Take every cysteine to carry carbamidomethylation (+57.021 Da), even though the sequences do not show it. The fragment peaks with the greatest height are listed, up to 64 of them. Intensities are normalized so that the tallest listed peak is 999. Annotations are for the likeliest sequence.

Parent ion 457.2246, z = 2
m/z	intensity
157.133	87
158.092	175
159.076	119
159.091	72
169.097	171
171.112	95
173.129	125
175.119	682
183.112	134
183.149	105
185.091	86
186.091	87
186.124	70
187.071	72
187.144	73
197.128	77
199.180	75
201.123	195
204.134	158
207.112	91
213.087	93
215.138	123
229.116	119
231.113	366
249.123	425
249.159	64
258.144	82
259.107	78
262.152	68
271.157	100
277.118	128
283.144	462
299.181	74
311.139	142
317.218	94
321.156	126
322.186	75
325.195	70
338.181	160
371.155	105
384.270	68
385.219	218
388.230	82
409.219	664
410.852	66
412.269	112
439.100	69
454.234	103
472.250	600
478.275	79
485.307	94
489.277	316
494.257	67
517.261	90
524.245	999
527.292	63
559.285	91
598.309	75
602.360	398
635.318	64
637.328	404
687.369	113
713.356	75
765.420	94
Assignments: 158.092 -> y1-NH3; 175.119 -> y1; 249.123 -> a2; 259.107 -> b2-H2O; 277.118 -> b2; 321.156 -> y2-NH3; 338.181 -> y2; 409.219 -> y3; 524.245 -> y4; 637.328 -> y5
Possible peptides: {"EFIDAYR": "confident, 99%"}
Mods: none; Molecular formula: C42H60N10O13; Share of listed intensity explained: 36%; Taxon: Ruegeria pomeroyi; Measured neutral mass: 912.435 Da; Order not fixed by the main ion series: E1-F2

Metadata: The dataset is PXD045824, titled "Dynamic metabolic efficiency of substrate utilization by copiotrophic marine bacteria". Species in the dataset: Alteromonas macleodii and Ruegeria pomeroyi DSS-3. Two copiotrophic marine bacteria, Ruegeria pomeroyi DSS-3 and Alteromonas macleodii MIT1002, were grown in batch culture on glucose, acetate, or both at equal carbon equivalents. Growth, uptake, respiration and gene and protein expression were followed through the growth cycle to understand determinants of bacterial growth and carbon use efficiency. Proteomes of biological triplicates were measured by label-free LC-MS/MS. Conditions of this sample: strain: DSS-3; material: cells; medium: acetate. Digestion of the proteins employed trypsin. MS instrument: Orbitrap Fusion.